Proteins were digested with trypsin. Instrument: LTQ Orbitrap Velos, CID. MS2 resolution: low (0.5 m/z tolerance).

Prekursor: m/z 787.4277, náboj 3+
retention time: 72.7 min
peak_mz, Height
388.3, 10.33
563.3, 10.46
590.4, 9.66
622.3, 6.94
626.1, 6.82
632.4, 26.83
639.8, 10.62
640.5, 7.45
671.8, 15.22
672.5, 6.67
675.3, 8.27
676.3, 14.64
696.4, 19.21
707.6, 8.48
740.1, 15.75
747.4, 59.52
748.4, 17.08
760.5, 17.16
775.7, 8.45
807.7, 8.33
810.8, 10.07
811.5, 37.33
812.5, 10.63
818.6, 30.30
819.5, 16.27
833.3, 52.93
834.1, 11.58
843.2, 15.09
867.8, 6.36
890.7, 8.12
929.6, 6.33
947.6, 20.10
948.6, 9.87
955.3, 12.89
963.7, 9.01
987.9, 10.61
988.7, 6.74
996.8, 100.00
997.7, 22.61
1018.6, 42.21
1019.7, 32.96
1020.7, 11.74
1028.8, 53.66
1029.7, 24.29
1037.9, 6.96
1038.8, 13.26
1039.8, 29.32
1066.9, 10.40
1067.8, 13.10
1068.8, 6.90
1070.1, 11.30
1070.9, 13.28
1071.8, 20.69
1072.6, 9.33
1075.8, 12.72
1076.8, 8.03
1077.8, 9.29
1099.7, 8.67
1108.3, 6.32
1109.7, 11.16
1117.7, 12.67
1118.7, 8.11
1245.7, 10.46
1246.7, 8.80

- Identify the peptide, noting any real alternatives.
  #1 [iTRAQ8plex]-M[Oxidation]EDDK[iTRAQ8plex]VAEAAIQIFR | 99%

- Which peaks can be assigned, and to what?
  y4 or b2-18: 563.3
b5(2+): 622.3
b6(2+): 671.8
y5: 676.3
b3: 696.4
b7(2+): 707.6
y6: 747.4
y6 13C: 748.4
y11(2+): 775.7
b9(2+): 807.7
b4: 811.5
b4 13C: 812.5
y7: 818.6
y7 13C: 819.5
y12(2+): 833.3
b10(2+): 843.2
y13(2+) or b11-18(2+): 890.7
y8-18: 929.6
y8: 947.6
y8 13C: 948.6
y14(2+): 955.3
b12(2+): 963.7
y9: 1018.6
y9 13C: 1019.7
y10-18: 1099.7
y10: 1117.7
y10 13C: 1118.7

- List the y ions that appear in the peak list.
  y5, y6, y7, y8, y9, y10, y11, y12 and y14.

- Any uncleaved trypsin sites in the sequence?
  Missed sites: 1, after K5.